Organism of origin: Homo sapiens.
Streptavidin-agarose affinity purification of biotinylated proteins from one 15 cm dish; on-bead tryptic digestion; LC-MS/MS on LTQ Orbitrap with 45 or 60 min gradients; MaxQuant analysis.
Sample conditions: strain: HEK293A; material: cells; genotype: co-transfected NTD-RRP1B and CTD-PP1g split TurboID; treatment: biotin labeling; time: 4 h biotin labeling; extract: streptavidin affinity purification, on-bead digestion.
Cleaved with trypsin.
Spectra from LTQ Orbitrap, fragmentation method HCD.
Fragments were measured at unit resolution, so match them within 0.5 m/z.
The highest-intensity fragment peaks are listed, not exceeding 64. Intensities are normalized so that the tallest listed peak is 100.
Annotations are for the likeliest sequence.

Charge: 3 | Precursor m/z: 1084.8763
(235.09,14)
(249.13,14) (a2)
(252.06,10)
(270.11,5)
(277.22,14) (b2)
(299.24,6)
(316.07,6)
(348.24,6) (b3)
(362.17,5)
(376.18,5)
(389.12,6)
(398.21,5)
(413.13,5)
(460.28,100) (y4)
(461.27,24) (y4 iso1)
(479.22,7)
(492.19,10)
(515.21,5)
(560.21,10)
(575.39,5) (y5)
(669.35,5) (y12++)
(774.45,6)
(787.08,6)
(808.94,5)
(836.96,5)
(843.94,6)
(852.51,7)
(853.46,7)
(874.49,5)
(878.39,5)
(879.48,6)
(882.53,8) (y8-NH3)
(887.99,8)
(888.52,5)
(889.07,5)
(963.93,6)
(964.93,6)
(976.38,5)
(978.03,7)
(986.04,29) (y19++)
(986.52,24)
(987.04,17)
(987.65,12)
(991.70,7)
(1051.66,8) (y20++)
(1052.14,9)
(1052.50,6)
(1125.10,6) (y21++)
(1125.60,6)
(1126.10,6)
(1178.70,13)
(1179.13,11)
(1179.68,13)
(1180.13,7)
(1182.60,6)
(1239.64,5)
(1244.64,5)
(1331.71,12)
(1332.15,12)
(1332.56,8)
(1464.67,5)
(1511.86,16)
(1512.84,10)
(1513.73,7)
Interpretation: IYAEDPSNNFMPVAGPLVHLSTPRADPSTR (confidence 0.90)
Mods: none
Formula: C143H222N40O45S
Precursor mass error: +1.1 ppm
Intensity explained: 34%
Bonds covered: 8 of 29
From protein: Methylcrotonoyl-CoA carboxylase subunit alpha, mitochondrial (MCCC1, Q96RQ3)
Location: 386-415